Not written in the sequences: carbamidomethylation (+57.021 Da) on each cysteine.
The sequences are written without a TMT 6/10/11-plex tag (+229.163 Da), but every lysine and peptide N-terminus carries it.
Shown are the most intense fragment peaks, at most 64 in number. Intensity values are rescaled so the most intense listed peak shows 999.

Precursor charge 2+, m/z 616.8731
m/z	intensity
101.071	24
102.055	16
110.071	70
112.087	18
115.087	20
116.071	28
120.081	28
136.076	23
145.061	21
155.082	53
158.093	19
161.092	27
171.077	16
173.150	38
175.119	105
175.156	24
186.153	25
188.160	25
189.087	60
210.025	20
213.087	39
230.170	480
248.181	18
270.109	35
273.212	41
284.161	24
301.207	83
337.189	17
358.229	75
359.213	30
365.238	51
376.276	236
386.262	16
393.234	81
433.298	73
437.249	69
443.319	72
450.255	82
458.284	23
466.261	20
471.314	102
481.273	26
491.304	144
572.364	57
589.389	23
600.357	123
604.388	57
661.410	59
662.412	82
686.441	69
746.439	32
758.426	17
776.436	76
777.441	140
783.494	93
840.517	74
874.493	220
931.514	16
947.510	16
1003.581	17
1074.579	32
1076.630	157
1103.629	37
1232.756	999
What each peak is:
mz,ion
376.28,y1
433.30,y2
589.39,y4
686.44,y5
783.49,y6
840.52,y7
393.23,b1
450.26,b2
572.36,y4-NH3
365.24,a1
136.08,imm Y
230.17,tag ion
Putative IDs:
* YGPPGVGK, 0.99
Modifications: only the fixed ones
Bonds covered: 6 of 7
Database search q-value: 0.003
From protein: Lon protease homolog, mitochondrial (LONP1, P36776)
Observed mass: 1231.732 Da
Peptide ends: one end was not made by the enzyme
Stretches of unproven order: G5-V6

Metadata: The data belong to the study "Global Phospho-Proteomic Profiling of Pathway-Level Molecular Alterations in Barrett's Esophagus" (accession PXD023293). The biological source of the sample is Homo sapiens. Conditions of this sample: material: esophageal biopsy; multiplexed: Barrett's esophagus, paired adjacent normal and non-Barrett's control biopsies. Proteins were cut into peptides with trypsin. Instrument: Q Exactive HF-X. Charge deconvolution was applied to those fragments whose charge was readable.